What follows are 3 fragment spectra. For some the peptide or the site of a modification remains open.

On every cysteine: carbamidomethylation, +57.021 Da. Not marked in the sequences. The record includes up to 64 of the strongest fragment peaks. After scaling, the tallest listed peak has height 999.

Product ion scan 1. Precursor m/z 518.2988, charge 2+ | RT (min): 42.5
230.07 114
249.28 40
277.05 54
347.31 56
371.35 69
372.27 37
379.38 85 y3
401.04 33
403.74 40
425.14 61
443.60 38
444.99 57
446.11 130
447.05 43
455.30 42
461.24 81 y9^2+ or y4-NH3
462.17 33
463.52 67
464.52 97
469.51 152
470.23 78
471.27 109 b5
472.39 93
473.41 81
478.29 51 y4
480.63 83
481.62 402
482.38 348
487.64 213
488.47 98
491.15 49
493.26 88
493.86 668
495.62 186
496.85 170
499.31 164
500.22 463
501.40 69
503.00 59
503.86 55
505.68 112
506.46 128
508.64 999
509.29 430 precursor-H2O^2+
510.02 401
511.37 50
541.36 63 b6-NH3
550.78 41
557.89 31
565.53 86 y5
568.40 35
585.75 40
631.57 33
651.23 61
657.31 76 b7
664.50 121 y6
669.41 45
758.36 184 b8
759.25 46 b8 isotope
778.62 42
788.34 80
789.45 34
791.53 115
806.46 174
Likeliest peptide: NSGLVSVTPR(+6) 0.30; alternatively another sequence or form 0.70

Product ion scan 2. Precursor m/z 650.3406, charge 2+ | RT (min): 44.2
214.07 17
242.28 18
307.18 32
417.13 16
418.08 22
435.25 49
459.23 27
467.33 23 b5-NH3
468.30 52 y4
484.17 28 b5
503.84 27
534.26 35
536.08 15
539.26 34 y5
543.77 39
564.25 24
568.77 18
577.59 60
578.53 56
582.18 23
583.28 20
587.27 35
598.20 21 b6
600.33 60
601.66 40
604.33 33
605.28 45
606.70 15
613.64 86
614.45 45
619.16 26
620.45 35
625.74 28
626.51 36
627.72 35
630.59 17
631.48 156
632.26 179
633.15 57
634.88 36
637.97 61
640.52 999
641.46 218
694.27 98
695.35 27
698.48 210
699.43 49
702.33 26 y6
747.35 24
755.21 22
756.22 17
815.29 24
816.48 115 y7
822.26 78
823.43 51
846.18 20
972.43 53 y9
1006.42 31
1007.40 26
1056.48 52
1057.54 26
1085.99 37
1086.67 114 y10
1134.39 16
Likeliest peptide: NVNGVNYASVTR(+6) 0.85; alternatively another sequence or form 0.15
Mods: a heavy SILAC label on R12; Precursor error: -0.6 ppm; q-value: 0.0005

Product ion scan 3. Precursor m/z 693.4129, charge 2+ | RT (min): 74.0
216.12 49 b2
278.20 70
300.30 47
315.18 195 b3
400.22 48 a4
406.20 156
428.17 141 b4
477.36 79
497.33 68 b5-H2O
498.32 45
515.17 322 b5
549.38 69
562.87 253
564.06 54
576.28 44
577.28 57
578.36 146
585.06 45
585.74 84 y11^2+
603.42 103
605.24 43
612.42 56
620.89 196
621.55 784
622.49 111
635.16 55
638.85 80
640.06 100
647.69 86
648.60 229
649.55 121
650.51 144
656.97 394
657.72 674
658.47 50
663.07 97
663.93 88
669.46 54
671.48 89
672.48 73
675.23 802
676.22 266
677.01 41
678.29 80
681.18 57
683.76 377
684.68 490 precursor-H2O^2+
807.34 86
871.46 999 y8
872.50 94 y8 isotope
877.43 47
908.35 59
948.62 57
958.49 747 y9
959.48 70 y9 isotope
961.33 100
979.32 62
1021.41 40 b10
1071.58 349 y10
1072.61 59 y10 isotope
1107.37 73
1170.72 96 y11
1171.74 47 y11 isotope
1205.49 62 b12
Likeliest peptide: SQVISPPLAQAIR(+6) 0.99
Mods: a heavy SILAC label on R13; Precursor error: -1.5 ppm; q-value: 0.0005

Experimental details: Species: Mus musculus. Sample details: strain: TtT/GF; material: cultured cells; silac mix: vehicle (light) and SB431542 TGFβ receptor I inhibitor (heavy); fraction: fraction 19. Protein digestion was performed with trypsin. The experiment used LTQ Orbitrap as its mass spectrometer. Expect fragment mass errors of up to 0.5 m/z.